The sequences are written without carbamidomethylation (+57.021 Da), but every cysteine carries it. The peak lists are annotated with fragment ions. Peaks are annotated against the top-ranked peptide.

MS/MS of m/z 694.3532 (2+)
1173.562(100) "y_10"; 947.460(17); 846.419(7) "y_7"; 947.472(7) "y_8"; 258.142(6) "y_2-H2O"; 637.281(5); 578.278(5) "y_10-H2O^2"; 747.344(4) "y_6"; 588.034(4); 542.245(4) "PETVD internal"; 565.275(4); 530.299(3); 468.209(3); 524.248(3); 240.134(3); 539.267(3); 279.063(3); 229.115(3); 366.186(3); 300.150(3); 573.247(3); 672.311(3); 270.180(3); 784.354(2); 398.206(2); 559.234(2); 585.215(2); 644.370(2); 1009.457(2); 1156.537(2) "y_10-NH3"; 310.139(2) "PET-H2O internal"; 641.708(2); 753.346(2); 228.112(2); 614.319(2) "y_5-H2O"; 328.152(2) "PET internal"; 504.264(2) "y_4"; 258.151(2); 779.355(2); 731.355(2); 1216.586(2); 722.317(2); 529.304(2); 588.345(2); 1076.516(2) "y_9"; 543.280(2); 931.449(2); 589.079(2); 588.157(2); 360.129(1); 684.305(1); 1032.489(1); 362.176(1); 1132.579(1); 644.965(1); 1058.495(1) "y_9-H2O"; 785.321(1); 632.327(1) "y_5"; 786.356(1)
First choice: TLPETVDQDLEK (confidence 0.99)
Modified residues: none; Elemental formula: C59H98N14O24; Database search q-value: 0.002; From protein: DnaJ-class molecular chaperone (CCNA_02860, A0A0H3CBN0); Position in protein: 287-298; Protein's organism: Caulobacter vibrioides; Precursor neutral mass: 1386.692 Da; Cleavage: one end was not made by the enzyme

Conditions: Derived from Caulobacter vibrioides NA1000. Recorded for this sample: strain: NA1000; material: whole cells. Proteolytic enzyme: trypsin. What were the spectra measured on? timsTOF Pro.